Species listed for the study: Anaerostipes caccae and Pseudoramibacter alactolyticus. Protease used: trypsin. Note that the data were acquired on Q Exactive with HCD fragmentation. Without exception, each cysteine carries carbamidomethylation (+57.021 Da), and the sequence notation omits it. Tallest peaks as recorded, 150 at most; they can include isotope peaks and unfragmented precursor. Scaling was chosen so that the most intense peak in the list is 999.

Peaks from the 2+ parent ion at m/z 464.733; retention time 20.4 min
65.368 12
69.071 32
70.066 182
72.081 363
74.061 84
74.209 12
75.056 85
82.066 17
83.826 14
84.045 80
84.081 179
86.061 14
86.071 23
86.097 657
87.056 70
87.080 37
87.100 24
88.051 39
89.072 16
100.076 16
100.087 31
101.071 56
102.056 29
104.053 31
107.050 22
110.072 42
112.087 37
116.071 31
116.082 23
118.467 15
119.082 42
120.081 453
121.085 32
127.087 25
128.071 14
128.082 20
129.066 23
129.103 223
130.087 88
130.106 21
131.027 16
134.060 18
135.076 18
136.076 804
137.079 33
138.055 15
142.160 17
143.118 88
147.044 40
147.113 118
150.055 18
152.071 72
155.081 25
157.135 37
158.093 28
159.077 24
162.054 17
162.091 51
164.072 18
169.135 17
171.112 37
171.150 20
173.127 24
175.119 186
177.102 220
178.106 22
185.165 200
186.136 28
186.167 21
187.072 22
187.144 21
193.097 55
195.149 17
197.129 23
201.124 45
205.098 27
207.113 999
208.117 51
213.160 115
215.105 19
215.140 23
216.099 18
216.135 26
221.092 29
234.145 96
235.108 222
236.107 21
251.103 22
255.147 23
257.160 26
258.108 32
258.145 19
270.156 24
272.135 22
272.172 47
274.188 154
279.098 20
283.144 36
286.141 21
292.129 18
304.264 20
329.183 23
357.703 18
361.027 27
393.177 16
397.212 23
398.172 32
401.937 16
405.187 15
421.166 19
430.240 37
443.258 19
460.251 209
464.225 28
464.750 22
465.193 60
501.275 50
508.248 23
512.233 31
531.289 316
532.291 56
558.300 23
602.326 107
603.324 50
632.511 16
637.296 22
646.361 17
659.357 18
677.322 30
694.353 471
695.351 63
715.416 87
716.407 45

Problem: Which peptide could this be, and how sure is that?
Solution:
1) SFYAGEVR (confidence 98%)

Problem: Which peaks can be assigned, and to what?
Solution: 72.081 immonium V; 84.045 immonium E-H2O; 101.071 internal-AG-CO; 102.056 immonium E; 112.087 immonium R-NH3; 120.081 immonium F; 121.085 immonium F isotope; 129.066 internal-AG; 136.076 immonium Y; 137.079 immonium Y isotope; 158.093 y1-NH3; 159.077 internal-GE-CO; 175.119 y1; 187.072 internal-GE; 207.113 a2; 208.117 a2 isotope; 235.108 b2; 257.160 y2-NH3; 258.108 internal-AGE; 274.188 y2; 286.141 internal-GEV; 292.129 internal-YAG; 398.172 b3; 460.251 y4; 531.289 y5; 532.291 y5 isotope; 677.322 y6-NH3; 694.353 y6; 695.351 y6 isotope